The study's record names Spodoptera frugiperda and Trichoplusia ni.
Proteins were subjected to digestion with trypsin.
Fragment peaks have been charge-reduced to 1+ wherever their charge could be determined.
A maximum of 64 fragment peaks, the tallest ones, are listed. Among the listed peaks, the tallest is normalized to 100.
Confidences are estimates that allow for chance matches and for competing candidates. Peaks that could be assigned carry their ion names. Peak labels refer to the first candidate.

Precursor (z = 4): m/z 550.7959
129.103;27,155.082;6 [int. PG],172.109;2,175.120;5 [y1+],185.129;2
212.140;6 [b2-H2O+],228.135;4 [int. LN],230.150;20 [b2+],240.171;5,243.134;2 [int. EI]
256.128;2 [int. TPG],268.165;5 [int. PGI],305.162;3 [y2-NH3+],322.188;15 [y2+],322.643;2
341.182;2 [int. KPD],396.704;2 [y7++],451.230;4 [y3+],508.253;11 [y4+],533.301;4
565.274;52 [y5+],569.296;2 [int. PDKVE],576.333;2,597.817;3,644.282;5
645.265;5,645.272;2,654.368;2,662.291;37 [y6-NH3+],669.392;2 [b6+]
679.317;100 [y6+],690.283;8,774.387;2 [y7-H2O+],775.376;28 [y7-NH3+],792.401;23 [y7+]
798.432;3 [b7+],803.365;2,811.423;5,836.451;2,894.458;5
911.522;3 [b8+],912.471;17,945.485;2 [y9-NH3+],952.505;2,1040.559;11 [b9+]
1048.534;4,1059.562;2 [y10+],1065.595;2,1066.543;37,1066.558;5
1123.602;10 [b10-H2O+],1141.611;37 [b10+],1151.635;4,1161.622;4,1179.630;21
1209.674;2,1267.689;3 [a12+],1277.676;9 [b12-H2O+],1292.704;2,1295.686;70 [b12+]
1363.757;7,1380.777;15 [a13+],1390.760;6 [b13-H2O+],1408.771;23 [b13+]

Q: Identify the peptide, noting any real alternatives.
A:
1) TKPDKVEIETPGILNGGEFR (high)

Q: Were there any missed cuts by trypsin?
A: Uncut after K5; total 1.

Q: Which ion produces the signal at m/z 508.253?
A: What appears at m/z 508.253 is y4+, namely the last 4 residues (GEFR), charge 1+.

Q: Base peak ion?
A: Assignment for m/z 679.317: y6+, i.e. the last 6 residues (NGGEFR), charge 1+.